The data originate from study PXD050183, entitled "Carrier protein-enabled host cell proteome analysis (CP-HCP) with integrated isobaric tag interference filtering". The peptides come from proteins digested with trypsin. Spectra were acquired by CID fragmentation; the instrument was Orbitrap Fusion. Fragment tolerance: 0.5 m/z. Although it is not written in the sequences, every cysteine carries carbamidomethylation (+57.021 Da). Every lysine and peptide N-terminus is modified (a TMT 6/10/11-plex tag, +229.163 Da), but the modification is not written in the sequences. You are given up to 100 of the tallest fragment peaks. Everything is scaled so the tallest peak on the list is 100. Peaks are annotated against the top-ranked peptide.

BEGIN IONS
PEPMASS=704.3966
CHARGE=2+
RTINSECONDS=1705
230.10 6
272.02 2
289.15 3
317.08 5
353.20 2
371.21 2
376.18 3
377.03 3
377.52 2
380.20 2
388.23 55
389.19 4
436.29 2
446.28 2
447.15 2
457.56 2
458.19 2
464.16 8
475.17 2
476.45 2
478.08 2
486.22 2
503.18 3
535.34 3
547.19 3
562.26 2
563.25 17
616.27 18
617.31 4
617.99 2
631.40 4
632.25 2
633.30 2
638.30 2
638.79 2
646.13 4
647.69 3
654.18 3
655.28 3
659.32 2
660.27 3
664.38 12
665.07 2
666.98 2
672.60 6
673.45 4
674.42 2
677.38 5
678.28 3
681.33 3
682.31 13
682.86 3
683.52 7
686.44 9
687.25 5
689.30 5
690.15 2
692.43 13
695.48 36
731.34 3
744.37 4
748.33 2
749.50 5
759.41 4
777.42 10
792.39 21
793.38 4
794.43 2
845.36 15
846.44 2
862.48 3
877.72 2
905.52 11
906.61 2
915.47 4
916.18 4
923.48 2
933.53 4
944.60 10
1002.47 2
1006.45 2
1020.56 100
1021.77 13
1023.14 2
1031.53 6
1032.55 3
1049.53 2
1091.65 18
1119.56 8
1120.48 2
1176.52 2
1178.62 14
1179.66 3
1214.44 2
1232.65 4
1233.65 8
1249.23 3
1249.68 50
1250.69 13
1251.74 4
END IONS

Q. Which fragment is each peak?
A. y4 (388.23) | y5 +D (503.18) | y6 +Q (631.40) | y7 +L (744.37) | y8 +T (845.36) | y9 +V (944.60) | y10 +F (1091.65) | b2 +SF (464.16) | b3 +V (563.25) | b4 +T (664.38) | b5 +L (777.42) | b6 +Q (905.52) | b7 +D (1020.56) | b8 +V (1119.56) | b10 +GG (1233.65) | b2-H2O (446.28) | b5-H2O (759.41) | b7-H2O (1002.47) | a2 (436.29) | a3 (535.34) | a5 (749.50) | precursor-H2O++ (695.48) | y4 isotope (389.19) | y6 isotope (632.25) | y8 isotope (846.44) | b6 isotope (906.61) | b8 isotope (1120.48)

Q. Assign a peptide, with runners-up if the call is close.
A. SFVTLQDVGGR (prob. 99%)